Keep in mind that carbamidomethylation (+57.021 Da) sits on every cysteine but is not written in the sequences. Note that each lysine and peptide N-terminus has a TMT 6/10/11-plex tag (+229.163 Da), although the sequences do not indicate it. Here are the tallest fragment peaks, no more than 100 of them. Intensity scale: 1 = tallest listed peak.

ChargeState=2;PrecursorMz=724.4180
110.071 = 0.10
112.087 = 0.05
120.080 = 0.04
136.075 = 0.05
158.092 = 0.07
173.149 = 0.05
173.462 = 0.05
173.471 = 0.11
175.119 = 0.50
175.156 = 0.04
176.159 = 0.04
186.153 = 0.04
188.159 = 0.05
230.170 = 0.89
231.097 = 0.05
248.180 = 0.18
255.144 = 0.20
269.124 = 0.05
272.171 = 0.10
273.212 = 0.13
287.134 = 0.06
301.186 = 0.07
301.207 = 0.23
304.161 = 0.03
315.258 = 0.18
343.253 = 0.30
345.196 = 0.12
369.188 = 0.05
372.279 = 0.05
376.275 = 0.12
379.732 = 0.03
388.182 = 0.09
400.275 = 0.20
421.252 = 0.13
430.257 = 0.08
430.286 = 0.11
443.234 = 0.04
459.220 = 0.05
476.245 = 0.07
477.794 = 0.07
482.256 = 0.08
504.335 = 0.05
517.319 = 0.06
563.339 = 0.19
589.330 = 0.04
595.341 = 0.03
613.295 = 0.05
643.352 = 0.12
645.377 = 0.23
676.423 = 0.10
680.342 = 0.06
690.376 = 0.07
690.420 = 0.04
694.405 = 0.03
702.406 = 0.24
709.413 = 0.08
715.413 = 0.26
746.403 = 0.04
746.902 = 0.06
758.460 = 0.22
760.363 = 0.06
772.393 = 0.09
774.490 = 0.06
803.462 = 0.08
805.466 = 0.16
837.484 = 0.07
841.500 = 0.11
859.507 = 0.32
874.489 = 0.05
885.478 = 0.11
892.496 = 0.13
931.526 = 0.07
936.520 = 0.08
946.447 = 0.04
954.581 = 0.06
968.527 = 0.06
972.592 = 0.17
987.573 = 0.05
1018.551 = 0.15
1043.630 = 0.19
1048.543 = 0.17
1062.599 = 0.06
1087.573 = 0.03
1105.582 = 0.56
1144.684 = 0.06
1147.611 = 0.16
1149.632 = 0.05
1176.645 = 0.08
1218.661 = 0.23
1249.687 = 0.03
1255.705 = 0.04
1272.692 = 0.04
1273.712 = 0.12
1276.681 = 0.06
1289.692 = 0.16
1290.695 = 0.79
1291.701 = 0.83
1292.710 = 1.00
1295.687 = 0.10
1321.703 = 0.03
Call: LSSQLTLATER
How sure: confident
Modified residues: only the fixed ones
Formula: C59[13C]4H111N16[15N]O21
Mass error: -2.1 ppm
Intensity explained: 38%
Backbone bonds with an ion: 10 of 10
Stretches of unproven order: none
Peak annotations: 112.087 [immonium R-NH3] | 158.092 [y1-NH3] | 175.119 [y1] | 230.170 [whole tag] | 287.134 [y2-NH3] | 304.161 [y2] | 315.258 [a1] | 343.253 [b1] | 388.182 [y3-NH3] | 430.286 [b2] | 459.220 [y4-NH3] | 476.245 [y4] | 517.319 [b3] | 589.330 [y5] | 645.377 [b4] | 690.376 [y6] | 715.413 [prec-H2O++] | 758.460 [b5] | 803.462 [y7] | 841.500 [b6-H2O] | 859.507 [b6] | 931.526 [y8] | 954.581 [b7-H2O] | 972.592 [b7] | 1018.551 [y9] | 1043.630 [b8] | 1087.573 [y10-H2O] | 1105.582 [y10] | 1144.684 [b9] | 1255.705 [b10-H2O] | 1273.712 [b10]
Likely interfering peptide: AVYIESIGNPR, charge 2, m/z 724.41; its peaks: 272.171 [y2] | 400.275 [b2] | 443.234 [y4] | 563.339 [b3] | 643.352 [y6] | 676.423 [b4] | 772.393 [y7] | 805.466 [b5] | 885.478 [y8] | 892.496 [b6] | 1048.543 [y9] | 1062.599 [b8] | 1147.611 [y10] | 1176.645 [b9]

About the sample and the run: Taxonomy: Thermochaetoides thermophila. The sample: strain: CGMCC 3.17990; material: mycelium; medium: CCM medium; time: 3 days growth; temperature: 30, 50 and 55 °C mixed in one TMT set; fraction: 12. The protease here was trypsin. Precursors were fragmented using HCD; instrument: Q Exactive Plus.